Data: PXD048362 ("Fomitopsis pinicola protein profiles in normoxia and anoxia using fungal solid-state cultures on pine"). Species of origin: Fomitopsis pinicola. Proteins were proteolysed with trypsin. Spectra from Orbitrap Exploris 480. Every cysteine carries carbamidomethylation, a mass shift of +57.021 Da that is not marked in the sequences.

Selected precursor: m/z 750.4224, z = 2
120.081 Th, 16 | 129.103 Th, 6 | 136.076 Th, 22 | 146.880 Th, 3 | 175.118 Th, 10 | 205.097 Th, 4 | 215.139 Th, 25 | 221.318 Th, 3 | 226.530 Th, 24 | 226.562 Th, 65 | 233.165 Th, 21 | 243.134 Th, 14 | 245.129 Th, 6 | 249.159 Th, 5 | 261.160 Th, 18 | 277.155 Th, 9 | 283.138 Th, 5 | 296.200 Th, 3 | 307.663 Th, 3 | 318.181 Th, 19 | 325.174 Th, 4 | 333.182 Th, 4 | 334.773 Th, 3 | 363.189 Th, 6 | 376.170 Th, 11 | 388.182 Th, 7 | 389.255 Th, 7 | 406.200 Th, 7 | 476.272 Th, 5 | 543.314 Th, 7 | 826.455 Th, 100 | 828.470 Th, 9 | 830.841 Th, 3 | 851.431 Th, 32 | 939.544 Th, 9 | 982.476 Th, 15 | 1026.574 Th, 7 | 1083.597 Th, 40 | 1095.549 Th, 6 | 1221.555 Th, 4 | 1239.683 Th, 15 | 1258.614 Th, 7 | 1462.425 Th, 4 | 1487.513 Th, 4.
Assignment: LFGVGSIPWSPLAR (0.99)
Modified residues: none | Precursor error: +0.4 ppm | Cleavages seen: 7 of 13 | Measured neutral mass: 1498.830 Da | Residues whose order the peaks leave open: L1-F2, P8-A13
Assigned peaks:
120.081 immonium F
175.118 y1
205.097 FG internal
233.165 a2
261.160 b2
318.181 b3
826.455 y7
939.544 y8
1026.574 y9
1083.597 y10
1239.683 y12
Probably mixed in: EIYLMPFMISEK [z=2] - b2 243.134, y3 363.189, b3 406.200, y4 476.272, y7 851.431, y8 982.476, y10 1258.614